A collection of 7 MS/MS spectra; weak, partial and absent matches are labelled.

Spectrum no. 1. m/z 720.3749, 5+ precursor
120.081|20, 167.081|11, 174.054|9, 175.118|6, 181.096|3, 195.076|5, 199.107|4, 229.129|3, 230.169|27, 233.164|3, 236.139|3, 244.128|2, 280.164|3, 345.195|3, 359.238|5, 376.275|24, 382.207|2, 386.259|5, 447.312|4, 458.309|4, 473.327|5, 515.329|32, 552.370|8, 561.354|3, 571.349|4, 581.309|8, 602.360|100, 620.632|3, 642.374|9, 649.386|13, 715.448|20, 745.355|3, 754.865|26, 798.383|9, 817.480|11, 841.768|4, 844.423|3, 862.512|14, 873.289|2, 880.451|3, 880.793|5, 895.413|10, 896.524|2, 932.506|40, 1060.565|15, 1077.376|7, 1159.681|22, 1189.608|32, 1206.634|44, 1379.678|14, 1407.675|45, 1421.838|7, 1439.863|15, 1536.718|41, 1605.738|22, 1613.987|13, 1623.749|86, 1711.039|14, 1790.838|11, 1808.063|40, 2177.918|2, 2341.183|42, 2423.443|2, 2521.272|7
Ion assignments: none
Top hit: unidentified

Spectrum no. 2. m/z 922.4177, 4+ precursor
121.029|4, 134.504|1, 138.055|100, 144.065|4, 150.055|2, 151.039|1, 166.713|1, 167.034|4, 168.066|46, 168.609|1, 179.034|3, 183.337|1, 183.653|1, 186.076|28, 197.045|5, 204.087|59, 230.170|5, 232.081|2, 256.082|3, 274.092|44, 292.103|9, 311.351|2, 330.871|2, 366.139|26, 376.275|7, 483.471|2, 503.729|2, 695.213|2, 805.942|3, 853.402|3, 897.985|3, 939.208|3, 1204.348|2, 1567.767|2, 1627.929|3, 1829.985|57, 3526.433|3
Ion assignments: none
Top hit: no confident match

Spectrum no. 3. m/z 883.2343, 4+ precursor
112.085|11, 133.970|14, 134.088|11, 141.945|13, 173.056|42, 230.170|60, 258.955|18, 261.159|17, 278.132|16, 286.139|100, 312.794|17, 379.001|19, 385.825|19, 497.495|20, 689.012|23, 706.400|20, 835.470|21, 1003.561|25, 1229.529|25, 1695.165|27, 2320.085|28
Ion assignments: [(1003.561, "y8"), (835.470, "b14++"), (230.170, "whole tag")]
Top hit: (+229.16)-MAAVAVLRNDSLQAFLQDRTPSASPDLGK(+229.16)
Probability: 60%

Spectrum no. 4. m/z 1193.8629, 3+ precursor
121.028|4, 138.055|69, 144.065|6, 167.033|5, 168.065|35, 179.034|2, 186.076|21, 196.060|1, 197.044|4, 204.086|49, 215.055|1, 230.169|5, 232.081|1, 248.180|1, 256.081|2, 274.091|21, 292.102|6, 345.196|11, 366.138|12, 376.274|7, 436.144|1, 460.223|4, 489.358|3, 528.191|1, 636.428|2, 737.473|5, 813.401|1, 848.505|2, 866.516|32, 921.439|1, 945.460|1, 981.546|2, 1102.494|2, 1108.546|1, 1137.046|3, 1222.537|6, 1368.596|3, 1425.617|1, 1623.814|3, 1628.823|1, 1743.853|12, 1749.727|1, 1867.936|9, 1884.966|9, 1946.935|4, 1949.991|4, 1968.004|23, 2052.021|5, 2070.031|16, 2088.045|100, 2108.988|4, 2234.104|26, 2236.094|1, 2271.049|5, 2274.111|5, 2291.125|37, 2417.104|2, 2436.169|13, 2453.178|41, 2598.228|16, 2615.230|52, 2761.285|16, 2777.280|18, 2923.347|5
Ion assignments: none
Top hit: no peptide assigned

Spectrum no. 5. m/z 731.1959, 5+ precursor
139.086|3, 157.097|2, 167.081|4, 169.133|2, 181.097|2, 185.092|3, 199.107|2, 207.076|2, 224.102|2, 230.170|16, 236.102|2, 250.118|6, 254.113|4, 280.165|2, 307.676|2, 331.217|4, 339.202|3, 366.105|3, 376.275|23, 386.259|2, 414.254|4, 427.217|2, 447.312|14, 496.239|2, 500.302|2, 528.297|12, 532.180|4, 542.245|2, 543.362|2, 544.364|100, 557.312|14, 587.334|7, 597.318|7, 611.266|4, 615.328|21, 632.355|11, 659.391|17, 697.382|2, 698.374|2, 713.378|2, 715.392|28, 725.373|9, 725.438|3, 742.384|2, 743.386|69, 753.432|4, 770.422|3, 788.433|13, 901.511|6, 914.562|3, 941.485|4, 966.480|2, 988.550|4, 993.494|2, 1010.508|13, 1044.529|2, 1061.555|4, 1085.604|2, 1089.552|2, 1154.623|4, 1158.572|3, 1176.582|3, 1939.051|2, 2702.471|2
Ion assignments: none
Top hit: unassigned

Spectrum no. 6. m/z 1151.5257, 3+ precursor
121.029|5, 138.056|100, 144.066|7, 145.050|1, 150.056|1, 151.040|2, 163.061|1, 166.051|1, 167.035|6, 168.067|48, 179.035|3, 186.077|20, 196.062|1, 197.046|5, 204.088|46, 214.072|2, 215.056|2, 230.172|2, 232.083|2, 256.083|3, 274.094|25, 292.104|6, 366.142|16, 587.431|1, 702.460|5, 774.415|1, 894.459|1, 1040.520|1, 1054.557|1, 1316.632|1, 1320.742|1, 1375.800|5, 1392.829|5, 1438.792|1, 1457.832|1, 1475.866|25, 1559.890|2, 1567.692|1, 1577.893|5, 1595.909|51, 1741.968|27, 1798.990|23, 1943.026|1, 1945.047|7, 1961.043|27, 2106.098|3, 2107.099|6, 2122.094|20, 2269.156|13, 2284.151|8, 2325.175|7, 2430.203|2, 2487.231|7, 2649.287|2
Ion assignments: none
Top hit: no reliable match

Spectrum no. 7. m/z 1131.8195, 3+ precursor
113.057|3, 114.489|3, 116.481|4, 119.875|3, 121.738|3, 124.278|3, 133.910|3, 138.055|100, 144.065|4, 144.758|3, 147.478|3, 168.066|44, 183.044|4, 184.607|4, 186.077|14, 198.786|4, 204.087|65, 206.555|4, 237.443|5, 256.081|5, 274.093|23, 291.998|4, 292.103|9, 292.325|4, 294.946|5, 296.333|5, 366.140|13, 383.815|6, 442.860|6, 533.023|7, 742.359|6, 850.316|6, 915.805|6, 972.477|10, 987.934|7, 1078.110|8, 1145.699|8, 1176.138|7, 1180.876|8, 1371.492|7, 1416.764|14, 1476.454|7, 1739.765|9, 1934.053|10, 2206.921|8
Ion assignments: none
Top hit: unassigned

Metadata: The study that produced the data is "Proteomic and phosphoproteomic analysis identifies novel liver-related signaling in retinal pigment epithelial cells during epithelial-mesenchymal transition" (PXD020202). This sample is of Homo sapiens origin. Proteins were subjected to digestion with trypsin. Instrument for these spectra: Q Exactive. Fragments with a clear isotope pattern were recalculated as singly charged ions.